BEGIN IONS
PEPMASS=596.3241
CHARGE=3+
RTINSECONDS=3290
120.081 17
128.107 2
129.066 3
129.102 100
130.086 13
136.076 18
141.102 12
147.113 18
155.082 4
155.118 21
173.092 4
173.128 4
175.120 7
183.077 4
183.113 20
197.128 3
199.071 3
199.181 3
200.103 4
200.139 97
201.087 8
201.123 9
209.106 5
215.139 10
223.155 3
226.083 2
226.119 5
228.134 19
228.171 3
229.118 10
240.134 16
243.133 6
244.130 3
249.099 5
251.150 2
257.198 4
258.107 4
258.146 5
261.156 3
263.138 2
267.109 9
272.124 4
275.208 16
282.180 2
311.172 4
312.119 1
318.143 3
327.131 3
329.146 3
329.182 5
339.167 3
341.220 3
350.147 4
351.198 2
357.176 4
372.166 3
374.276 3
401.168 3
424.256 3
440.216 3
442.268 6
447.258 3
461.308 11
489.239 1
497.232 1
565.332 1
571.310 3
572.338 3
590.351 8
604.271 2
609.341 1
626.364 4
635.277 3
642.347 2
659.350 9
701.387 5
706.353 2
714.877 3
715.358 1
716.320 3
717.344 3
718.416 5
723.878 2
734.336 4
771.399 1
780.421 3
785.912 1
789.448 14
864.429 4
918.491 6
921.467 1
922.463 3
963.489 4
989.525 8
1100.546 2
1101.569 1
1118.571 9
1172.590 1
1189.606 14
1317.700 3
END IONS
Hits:
#1 NIIEKAEAEAQESVKK | almost certain, 99%
Mods: none
Theoretical neutral mass: 1785.9472 Da
Intensity explained: 56%
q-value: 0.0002
Assignments: 129.102 -> y1-H2O; 130.086 -> y1-NH3; 147.113 -> y1; 200.139 -> a2; 228.134 -> b2; 257.198 -> y2-H2O; 272.124 -> int AEA; 275.208 -> y2; 311.172 -> int EKA-H2O; 329.146 -> int EAQ; 329.182 -> int EKA; 341.220 -> b3; 351.198 -> y6-NH3++; 374.276 -> y3; 401.168 -> int AEAE; 442.268 -> int IEKA; 461.308 -> y4; 572.338 -> y5-H2O; 590.351 -> y5; 659.350 -> y12++; 701.387 -> y6-NH3; 714.877 -> y13-H2O++; 715.358 -> y13-NH3++; 718.416 -> y6; 723.878 -> y13++; 780.421 -> y14++; 789.448 -> y7; 918.491 -> y8; 989.525 -> y9; 1118.571 -> y10; 1172.590 -> y11-NH3; 1189.606 -> y11; 1317.700 -> y12

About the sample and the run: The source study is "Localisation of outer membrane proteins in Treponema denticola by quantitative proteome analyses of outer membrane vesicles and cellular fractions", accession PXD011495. Sampled organism(s): Treponema denticola ATCC 35405. Recorded for this sample: strain: ATCC 35405. Enzyme: trypsin. Instrument for these spectra: Q Exactive.